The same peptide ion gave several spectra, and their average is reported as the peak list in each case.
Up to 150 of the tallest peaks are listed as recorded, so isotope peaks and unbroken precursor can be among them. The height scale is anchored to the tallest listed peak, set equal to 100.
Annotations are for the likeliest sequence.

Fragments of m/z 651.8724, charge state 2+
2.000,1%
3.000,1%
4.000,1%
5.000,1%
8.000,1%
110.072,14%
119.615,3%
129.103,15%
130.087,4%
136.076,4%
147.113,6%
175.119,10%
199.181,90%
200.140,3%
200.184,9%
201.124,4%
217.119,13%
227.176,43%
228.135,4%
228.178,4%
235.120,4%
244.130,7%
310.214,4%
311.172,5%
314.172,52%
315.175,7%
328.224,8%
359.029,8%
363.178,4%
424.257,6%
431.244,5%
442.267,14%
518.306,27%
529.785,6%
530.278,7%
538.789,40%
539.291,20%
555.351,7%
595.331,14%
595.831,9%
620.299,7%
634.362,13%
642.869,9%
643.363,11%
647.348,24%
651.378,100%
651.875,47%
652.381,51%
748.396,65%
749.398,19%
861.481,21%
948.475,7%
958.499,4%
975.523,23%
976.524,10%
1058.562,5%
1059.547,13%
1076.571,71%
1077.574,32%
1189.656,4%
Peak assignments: y1 (147.113), y5 (518.306), y6 (647.348), y7 (748.396), y8 (861.481), y8^2 (431.244), y9 (975.523), y10 (1076.571), y10^2 (538.789), y11 (1189.656), y11^2 (595.331), b2 (227.176), b3 (328.224), b4 (442.267), b5 (555.351), y1-H2O (129.103), y1-NH3 (130.087), y9-NH3 (958.499), y10-H2O (1058.562), y10-NH3 (1059.547), y10-H2O^2 (529.785), y10-NH3^2 (530.278), b3-H2O (310.214), b4-H2O (424.257), a2 (199.181), p-H2O^2 (642.869), p-NH3^2 (643.363), p^2 (651.875), int. NL-CO (200.140), int. NL (228.135), int. ASR (315.175), a2+i (200.184), b2+i (228.178), y10^2+i (539.291), y11^2+i (595.831), p^2+i (652.381), y7+i (749.398), y9+i (976.524), y10+i (1077.574)
Sequence: IITNLTEGASRK, probability 0.99
Share of listed intensity explained: 75%
Backbone bonds with an ion: 8 of 11
Species: Escherichia coli

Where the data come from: This sample is of Escherichia coli origin. Peptides were fragmented with HCD.